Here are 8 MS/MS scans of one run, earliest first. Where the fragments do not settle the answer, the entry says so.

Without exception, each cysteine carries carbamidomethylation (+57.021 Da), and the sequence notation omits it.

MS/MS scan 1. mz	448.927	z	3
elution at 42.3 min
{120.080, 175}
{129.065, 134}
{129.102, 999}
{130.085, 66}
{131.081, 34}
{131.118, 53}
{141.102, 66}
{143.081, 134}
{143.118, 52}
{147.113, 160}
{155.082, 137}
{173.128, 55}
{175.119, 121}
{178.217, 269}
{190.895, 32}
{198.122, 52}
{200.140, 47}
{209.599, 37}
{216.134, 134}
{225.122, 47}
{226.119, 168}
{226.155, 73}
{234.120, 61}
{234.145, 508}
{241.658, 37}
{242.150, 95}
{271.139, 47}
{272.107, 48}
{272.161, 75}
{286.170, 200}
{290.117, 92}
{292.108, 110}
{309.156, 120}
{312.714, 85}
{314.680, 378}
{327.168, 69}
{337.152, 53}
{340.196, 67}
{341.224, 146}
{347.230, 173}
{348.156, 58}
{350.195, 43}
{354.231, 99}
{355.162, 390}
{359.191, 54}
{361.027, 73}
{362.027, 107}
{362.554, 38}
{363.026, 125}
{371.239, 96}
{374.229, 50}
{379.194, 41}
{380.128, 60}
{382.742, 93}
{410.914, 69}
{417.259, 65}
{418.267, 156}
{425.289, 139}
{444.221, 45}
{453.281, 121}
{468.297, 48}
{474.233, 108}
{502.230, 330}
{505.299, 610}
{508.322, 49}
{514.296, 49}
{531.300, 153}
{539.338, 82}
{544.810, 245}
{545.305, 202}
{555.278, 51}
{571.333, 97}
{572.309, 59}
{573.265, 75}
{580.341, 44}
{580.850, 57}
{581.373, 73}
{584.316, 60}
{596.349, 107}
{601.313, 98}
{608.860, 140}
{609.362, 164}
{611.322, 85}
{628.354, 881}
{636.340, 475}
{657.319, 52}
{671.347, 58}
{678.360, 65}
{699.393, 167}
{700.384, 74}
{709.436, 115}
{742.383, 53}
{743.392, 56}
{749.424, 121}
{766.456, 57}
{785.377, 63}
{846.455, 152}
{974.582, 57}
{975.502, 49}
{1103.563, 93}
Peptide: GAKPK[GG]LMSAISK
ID confidence: probable
Peak identities: 129.102 is y1-H2O | 505.299 is y5 | 234.145 is y2 | 636.340 is y6 | 544.810 is y9++ | 120.080 is b3-H2O++ | 347.230 is y3 | 609.362 is y10++ isotope | 147.113 is y1 | 418.267 is y4 | 608.860 is y10++ | 216.134 is y2-H2O | 129.065 is b2 | 749.424 is y7 | 453.281 is PK[GG]L internal | 709.436 is b6 | 596.349 is b5 | 290.117 is MSA internal | 272.161 is SAI internal | 581.373 is KPK[GG]L internal | 130.085 is y1-NH3 | 359.191 is SAIS internal | 468.297 is KPK[GG] internal | 272.107 is MSA-H2O internal

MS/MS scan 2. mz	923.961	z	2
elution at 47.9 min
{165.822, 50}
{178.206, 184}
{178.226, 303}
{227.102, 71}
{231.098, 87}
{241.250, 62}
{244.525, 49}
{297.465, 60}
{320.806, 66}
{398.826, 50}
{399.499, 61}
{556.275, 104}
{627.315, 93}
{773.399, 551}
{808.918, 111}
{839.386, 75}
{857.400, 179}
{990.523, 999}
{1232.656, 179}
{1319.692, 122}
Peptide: TEAPESK[GG]PGSSSSLSLR
ID confidence: probable
Peak identities: 990.523 is y10 | 773.399 is y14++ | 857.400 is b7 | 1232.656 is y11 | 1319.692 is y12 | 808.918 is y15++ | 556.275 is PESK[GG] internal | 231.098 is b2 | 839.386 is b7-H2O | 227.102 is PE internal

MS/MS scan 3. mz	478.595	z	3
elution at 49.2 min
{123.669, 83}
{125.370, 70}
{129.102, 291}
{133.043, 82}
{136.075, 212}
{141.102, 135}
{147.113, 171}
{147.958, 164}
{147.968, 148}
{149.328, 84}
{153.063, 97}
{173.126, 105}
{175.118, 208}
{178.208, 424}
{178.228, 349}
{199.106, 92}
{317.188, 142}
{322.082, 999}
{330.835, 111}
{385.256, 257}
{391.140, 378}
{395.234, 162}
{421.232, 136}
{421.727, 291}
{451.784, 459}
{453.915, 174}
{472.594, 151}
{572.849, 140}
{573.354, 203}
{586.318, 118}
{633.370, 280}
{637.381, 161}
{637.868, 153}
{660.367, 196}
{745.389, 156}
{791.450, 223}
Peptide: CEK[GG]LRPTLFR
ID confidence: secure
Peak identities: 451.784 is y7++ | 633.370 is y5 | 175.118 is y1 | 395.234 is y6++ | 472.594 is precursor-H2O+++ | 317.188 is y5++ | 572.849 is y8++ | 133.043 is a1

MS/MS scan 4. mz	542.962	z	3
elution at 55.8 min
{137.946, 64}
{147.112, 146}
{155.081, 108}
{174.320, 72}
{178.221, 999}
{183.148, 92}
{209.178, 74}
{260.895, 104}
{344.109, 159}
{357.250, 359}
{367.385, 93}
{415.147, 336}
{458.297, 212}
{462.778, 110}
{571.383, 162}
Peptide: QAEELNEK[GG]LTPLK
ID confidence: probable
Peak identities: 357.250 is y3 | 458.297 is y4 | 571.383 is y5 | 147.112 is y1 | 462.778 is y7-H2O++

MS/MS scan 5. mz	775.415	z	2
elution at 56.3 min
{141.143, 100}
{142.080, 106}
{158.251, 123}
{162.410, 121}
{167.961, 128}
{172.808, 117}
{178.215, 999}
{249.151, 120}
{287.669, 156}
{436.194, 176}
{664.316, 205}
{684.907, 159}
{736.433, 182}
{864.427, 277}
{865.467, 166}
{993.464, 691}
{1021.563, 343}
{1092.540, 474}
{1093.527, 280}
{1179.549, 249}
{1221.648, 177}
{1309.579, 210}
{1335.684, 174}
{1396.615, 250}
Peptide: LTNAEGVEFK[GG]LSK
ID confidence: uncertain
Other contenders: LTNAEGVEFKLSK[GG] (outside chance)
These differ only in where the modification sits.
Peak identities, taking the likeliest candidate: 1021.563 is y8 | 736.433 is y5 | 1221.648 is y10 | 1335.684 is y11 | 865.467 is y6
Probable second peptide in the scan: GPSGCVESLEVTCR (2+, m/z 775.85): 436.194 is y3 | 993.464 is y8 | 1309.579 is y11 | 1396.615 is y12

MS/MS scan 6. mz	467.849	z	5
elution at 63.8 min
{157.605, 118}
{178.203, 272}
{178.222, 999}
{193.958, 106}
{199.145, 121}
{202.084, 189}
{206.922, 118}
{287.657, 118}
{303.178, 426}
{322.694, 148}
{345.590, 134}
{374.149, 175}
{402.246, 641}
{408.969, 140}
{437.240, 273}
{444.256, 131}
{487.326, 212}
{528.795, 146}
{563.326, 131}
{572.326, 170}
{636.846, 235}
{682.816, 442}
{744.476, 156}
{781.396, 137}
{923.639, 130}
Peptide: YSHLQPGDHLTDITLK[GG]VAGR
ID confidence: uncertain
Peak identities: 402.246 is y4 | 682.816 is b12++ | 303.178 is y3 | 322.694 is y5++

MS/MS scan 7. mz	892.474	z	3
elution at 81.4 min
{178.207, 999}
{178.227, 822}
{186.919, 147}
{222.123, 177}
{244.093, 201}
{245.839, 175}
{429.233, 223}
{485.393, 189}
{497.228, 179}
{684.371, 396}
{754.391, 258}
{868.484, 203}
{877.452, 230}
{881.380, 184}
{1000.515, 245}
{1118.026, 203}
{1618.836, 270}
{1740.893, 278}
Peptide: DTIVLLCK[GG]PEPELNAAIPSANPAK
ID confidence: uncertain
Peak identities: 684.371 is y7 | 1618.836 is y16 | 429.233 is b4 | 868.484 is y9

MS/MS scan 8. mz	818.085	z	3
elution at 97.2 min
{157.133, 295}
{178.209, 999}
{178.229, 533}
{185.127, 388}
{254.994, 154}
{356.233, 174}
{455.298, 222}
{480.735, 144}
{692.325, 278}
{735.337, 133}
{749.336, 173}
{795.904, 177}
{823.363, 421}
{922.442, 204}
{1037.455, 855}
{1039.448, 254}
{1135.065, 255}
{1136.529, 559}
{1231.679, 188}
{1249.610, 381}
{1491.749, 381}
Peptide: IAAGSSDFLVK[GG]IVDVMDSSQQK
ID confidence: probable
Peak identities: 1037.455 is y9 | 1136.529 is y10 | 823.363 is y7 | 185.127 is b2 | 1249.610 is y11 | 1491.749 is y12 | 157.133 is a2 | 692.325 is y6 | 455.298 is LVK[GG] internal | 922.442 is y8 | 795.904 is y13++ | 749.336 is b8

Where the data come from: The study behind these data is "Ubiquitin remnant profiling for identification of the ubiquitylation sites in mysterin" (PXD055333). The origin of the sample is Homo sapiens. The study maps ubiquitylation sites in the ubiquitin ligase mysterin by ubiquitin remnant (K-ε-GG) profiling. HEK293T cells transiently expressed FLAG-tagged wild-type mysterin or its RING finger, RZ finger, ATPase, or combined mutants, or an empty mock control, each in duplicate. Conditions of this sample: strain: HEK293T; material: cells; genotype: mysterin wild type overexpression; extract: K-ε-GG ubiquitin remnant peptide enrichment. enzyme=trypsin. The mass spectrometer used was Orbitrap Fusion Lumos, with HCD as the fragmentation method.